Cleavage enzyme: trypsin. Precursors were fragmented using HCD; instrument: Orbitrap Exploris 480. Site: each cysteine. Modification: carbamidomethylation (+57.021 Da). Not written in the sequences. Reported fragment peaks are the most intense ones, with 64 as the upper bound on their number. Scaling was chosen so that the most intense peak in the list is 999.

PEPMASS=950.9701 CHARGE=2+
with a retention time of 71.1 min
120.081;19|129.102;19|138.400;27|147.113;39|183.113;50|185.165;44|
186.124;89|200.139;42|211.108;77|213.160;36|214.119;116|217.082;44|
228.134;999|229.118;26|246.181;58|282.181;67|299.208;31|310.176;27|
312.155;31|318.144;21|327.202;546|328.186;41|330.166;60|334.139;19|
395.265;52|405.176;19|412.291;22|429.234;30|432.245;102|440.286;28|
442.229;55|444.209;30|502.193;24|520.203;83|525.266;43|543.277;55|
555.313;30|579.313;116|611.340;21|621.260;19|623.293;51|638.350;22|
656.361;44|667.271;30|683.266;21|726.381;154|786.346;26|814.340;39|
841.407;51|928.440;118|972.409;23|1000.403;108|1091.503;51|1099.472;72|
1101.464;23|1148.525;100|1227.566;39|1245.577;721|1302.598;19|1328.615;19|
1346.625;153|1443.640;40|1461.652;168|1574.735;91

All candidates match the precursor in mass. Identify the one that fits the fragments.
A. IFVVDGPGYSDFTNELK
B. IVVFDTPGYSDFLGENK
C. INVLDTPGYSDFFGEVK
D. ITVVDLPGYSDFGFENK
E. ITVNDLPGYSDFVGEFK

(C)
Counting the matched b and y ions gives 1 for A, 2 for B, 19 for C, 1 for D and 11 for E.

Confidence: very high
Fragment matches:
147.113 → y1
246.181 → y2
432.245 → y4
579.313 → y5
726.381 → y6
841.407 → y7
928.440 → y8
1091.503 → y9
1148.525 → y10
1245.577 → y11
623.293 → y11²⁺
1346.625 → y12
1461.652 → y13
1574.735 → y14
228.134 → b2
327.202 → b3
440.286 → b4
555.313 → b5
656.361 → b6
129.102 → y1-H2O
1227.566 → y11-H2O
1328.615 → y12-H2O
1443.640 → y13-H2O
211.108 → b2-NH3
310.176 → b3-NH3
638.350 → b6-H2O
200.139 → a2
299.208 → a3
412.291 → a4
185.165 → internal VL-CO
186.124 → internal NV-CO
213.160 → internal VL
214.119 → internal NV
217.082 → internal DT
229.118 → internal LD
312.155 → internal LDT-H2O
318.144 → internal PGY
328.186 → internal VLD
330.166 → internal LDT
334.139 → internal FGE
405.176 → internal PGYS
429.234 → internal VLDT
442.229 → internal NVLD
520.203 → internal PGYSD
667.271 → internal PGYSDF
120.081 → immonium F